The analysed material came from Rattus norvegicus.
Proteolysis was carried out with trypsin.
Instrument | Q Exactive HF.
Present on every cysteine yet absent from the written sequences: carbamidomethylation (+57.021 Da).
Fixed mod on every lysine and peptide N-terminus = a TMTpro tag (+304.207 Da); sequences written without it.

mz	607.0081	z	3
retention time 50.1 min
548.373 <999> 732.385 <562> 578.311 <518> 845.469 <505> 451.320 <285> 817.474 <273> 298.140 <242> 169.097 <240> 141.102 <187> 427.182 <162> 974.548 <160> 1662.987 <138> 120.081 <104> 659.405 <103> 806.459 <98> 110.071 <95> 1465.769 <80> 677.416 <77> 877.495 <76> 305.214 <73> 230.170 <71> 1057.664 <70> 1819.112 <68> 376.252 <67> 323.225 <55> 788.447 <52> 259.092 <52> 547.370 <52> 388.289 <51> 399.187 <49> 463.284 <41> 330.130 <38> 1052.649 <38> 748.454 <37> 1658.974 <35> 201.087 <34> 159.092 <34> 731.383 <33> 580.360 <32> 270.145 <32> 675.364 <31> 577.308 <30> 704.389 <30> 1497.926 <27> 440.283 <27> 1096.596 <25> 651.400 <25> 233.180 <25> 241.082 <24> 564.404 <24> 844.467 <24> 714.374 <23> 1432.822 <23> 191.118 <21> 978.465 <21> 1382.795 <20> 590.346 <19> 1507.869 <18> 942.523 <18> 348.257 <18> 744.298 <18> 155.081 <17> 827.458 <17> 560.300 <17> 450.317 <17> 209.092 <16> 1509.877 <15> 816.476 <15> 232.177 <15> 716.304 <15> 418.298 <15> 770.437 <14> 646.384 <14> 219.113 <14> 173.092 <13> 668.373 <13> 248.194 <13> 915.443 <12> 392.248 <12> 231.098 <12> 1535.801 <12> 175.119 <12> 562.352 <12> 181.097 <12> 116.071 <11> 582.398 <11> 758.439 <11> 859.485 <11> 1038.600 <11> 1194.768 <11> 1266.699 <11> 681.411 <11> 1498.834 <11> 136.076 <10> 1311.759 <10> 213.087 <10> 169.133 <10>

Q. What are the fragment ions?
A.
548.373: y2+
732.385: b5+
578.311: b3+
845.469: b6+
451.320: y1+
817.474: a6+
298.140: int(PAE)
169.097: int(PA)
141.102: int(PA-CO)
427.182: int(PAEE)
974.548: y6+
659.405: y3-H2O+
806.459: y4+
677.416: y3+
877.495: y5+
305.214: intact tag
376.252: b1+
788.447: y4-H2O+
259.092: int(EE)
463.284: b2+
330.130: int(AEE)
201.087: int(AE)
675.364: b4+
704.389: a5+
241.082: int(EE-H2O)
714.374: b5-H2O+
942.523: b7+
348.257: a1+
155.081: int(PG)
827.458: b6-H2O+
560.300: b3-H2O+
173.092: int(AE-CO)
231.098: int(EE-CO)
859.485: y5-H2O+
213.087: int(DP)

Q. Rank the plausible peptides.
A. ASDPGLPAEEPK - 0.99

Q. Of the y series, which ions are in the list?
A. y1, y2, y3, y4, y5 and y6.

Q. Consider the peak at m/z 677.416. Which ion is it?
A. The signal at m/z 677.416 is annotated y3+: the last 3 residues (EPK), charge 1+.

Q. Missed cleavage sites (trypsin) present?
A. No, none.

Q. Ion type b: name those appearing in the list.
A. b1, b2, b3, b4, b5, b6 and b7.